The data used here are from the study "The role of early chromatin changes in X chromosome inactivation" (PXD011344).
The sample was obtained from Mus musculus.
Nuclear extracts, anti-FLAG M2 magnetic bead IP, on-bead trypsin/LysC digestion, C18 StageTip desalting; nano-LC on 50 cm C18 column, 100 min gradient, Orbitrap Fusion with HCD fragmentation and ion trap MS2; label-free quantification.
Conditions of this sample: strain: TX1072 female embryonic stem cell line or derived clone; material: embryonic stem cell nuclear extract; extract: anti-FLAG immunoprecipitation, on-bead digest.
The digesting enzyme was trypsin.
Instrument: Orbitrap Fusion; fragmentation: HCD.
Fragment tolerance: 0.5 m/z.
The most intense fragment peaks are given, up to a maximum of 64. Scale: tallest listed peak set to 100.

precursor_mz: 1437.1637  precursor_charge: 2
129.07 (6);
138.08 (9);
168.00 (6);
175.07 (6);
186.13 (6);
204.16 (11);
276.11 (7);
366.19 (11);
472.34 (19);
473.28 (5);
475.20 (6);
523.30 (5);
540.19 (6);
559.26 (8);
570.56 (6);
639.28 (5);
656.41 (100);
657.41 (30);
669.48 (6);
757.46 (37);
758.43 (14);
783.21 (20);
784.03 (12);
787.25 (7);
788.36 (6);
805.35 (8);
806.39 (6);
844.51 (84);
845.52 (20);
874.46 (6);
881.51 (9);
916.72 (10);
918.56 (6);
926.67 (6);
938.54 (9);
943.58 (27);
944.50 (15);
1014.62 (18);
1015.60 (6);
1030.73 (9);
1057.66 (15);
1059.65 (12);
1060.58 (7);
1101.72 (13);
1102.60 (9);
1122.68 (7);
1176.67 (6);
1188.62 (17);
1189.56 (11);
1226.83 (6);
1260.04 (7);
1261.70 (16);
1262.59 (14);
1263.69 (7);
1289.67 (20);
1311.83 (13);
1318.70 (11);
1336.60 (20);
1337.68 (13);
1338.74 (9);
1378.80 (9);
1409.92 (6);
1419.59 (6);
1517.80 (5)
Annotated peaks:
175.07: y1 +R
276.11: y2 +T
472.34: y4 +PV
656.41: y6 +PS
757.46: y7 +T
844.51: y8 +S
943.58: y9 +V
1014.62: y10 +A
1101.72: y11 +S
1188.62: y12 +S
1289.67: y13 +T
475.20: b5
805.35: b8 +TQT
926.67: y9-NH3
559.26: b6-NH3
874.46: b9-H2O
473.28: y4 13C
657.41: y6 13C
758.43: y7 13C
845.52: y8 13C
944.50: y9 13C
1015.60: y10 13C
1102.60: y11 13C
1189.56: y12 13C
Candidates, best first: {"SVSNSTQTSSSSSQSETSSAVSTPSPVTR": 0.99}
Molecular formula: C112H189N35O53
Theoretical neutral mass: 2872.3170 Da
Precursor mass error: -1.4 ppm
Cleavages seen: 13 of 28
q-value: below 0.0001
Protein match: Rho GTPase-activating protein 7 (Dlc1, Q9R0Z9)
Protein's organism: Mus musculus
Precursor neutral mass: 2872.313 Da